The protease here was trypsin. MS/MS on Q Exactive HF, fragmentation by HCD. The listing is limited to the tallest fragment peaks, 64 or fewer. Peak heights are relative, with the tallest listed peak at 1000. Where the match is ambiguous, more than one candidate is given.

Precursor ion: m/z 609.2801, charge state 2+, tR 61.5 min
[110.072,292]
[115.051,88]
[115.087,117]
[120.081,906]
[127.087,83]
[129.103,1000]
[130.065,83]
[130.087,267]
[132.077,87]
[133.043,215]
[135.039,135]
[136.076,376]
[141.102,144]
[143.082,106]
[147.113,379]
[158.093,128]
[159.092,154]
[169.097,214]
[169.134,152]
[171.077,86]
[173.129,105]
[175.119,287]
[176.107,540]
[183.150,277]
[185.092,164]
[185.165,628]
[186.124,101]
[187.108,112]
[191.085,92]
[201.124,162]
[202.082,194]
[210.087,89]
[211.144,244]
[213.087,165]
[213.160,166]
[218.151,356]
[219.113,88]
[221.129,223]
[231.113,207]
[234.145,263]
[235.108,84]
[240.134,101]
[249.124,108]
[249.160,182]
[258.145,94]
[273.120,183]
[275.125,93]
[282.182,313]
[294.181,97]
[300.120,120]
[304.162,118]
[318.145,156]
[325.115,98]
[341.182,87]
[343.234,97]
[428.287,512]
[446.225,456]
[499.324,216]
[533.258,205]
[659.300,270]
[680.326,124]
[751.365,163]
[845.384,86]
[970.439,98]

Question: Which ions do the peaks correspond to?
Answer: 147.113: y1 +K, 234.145: y2 +S, 446.225: y4 +PD, 533.258: y5 +S, 680.326: y6 +F, 751.365: y7 +A, 249.124: b2 +FT, 129.103: y1-H2O, 130.087: y1-NH3, 231.113: b2-H2O, 318.145: b3-H2O, 221.129: a2, 300.120: internal SPD, 120.081: immonium F

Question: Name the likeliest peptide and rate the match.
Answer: FTSMAFSPDSK
Confidence: confident

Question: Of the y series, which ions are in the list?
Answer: y1, y2, y4, y5, y6 and y7.